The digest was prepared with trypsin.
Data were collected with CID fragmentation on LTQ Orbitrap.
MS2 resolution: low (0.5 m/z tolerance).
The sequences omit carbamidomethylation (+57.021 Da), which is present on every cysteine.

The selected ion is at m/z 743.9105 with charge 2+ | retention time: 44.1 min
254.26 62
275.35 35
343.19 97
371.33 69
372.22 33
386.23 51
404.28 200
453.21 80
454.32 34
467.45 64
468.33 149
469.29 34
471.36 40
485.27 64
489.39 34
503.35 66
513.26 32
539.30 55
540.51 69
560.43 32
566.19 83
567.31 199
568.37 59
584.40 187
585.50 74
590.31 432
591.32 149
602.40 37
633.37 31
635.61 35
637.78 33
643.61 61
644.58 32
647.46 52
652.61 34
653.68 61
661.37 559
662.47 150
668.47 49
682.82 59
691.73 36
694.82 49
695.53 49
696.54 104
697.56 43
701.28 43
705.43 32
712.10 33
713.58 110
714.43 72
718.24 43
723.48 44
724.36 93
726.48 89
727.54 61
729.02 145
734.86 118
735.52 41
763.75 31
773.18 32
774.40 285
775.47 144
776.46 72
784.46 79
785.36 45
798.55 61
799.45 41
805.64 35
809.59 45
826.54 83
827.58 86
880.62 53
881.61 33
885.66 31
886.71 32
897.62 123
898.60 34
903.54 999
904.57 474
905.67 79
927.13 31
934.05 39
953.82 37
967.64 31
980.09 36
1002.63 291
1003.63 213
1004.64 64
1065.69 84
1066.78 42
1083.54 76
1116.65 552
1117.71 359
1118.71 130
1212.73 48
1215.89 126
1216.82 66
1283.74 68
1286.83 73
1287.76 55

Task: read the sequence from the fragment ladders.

Since the precursor at m/z 743.9105 has charge 2+, its neutral mass is 1485.806 Da.

y ladder (C-terminus first), start = water + proton (19.018):
y(n) 275.35: +256.33 = tentatively K/Q + K/Q
y(n) 404.28: +128.93 = E
y(n) 503.35: +99.07 = V
y(n) 590.31: +86.96 = S
y(n) 661.37: +71.06 = A
y(n) 774.40: +113.03 = L/I
y(n) 903.54: +129.14 = E
y(n) 1002.63: +99.09 = V
y(n) 1116.65: +114.02 = N
y(n) 1215.89: +99.24 = V
y(n) 1286.83: +70.94 = A
Step from the last y ion to MH+: 199.98 = possibly A + E, or L/I + S, or T + V (order not shown)

b series | from N-terminus | start H+ (1.007):
b(n) 371.33: +370.32 = a gap of unknown composition
b(n) 584.40: +213.07 = possibly G + R, or N + V (order not shown)
b(n) 713.58: +129.18 = E
b(n) 826.54: +112.96 = L/I
b(n) 897.62: +71.08 = A
b(n) 1212.73: +315.11 = possibly E + W (order not shown)
b(n) 1283.74: +71.01 = A
Gap from the last b ion to MH+ - H2O: 185.06 = possibly A + N, or G + K/Q (order not shown)

Together the steps give {199.98}AVNVELASVEA{185.06}, with each open stretch written as its mass. Leu and Ile weigh the same, so both are written L.

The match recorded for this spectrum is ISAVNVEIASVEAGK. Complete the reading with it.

IS weighs 200.116, for the gap of 199.98.
GK weighs 185.116, for the gap of 185.06.
Whole peptide: calculated 1485.804 Da, measured 1485.806.

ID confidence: high
Ion assignments: 254.26 is b3-H2O | 275.35 is y3 | 371.33 is b4 | 386.23 is y4-H2O | 404.28 is y4 | 468.33 is b5-NH3 | 469.29 is b5-NH3 M+1 | 503.35 is y5 | 567.31 is b6-NH3 | 568.37 is b6-NH3 M+1 | 584.40 is b6 | 585.50 is b6 M+1 | 590.31 is y6 | 591.32 is y6 M+1 | 661.37 is y7 | 662.47 is y7 M+1 | 713.58 is b7 | 734.86 is p-H2O(2+) | 774.40 is y8 | 775.47 is y8 M+1 | 798.55 is a8 | 809.59 is b8-NH3 | 826.54 is b8 | 880.62 is b9-NH3 | 881.61 is b9-NH3 M+1 | 897.62 is b9 | 898.60 is b9 M+1 | 903.54 is y9 | 904.57 is y9 M+1 | 967.64 is b10-NH3 | 1002.63 is y10 | 1003.63 is y10 M+1 | 1065.69 is b11-H2O | 1116.65 is y11 | 1117.71 is y11 M+1 | 1212.73 is b12 | 1215.89 is y12 | 1216.82 is y12 M+1 | 1283.74 is b13 | 1286.83 is y13 | 1287.76 is y13 M+1